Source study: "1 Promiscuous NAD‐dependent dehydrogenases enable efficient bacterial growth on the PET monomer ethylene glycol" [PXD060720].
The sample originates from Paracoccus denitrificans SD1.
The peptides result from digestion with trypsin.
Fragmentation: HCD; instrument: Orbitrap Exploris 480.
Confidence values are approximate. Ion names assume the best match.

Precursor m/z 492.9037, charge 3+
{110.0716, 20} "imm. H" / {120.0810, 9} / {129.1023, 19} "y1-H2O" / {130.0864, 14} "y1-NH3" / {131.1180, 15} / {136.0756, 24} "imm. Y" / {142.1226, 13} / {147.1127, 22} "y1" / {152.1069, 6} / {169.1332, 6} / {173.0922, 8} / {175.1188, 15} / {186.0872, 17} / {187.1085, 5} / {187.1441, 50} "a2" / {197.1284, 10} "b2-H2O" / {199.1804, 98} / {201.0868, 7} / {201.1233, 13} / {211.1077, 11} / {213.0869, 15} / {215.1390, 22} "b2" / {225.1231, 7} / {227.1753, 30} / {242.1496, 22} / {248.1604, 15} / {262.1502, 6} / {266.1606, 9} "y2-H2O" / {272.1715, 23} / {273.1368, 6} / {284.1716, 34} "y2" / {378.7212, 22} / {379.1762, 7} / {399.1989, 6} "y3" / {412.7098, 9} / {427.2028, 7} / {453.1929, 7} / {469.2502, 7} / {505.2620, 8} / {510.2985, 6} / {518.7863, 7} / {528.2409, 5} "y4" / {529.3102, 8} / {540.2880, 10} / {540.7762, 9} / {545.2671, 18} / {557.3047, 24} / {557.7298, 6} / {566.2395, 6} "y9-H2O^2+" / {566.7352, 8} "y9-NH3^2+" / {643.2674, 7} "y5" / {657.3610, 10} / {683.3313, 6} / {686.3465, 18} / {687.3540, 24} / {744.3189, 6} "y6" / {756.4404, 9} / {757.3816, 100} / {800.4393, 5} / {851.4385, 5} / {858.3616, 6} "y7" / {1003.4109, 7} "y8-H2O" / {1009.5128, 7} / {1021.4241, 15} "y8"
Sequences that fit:
1) LTLQYNTDEN(deam)HK (prob. 99%)
Calculated mass: 1475.6892 Da; Bond coverage: 9 of 11; Observed mass: 1475.689 Da; Order taken from the database: L1-T2, L3-Q4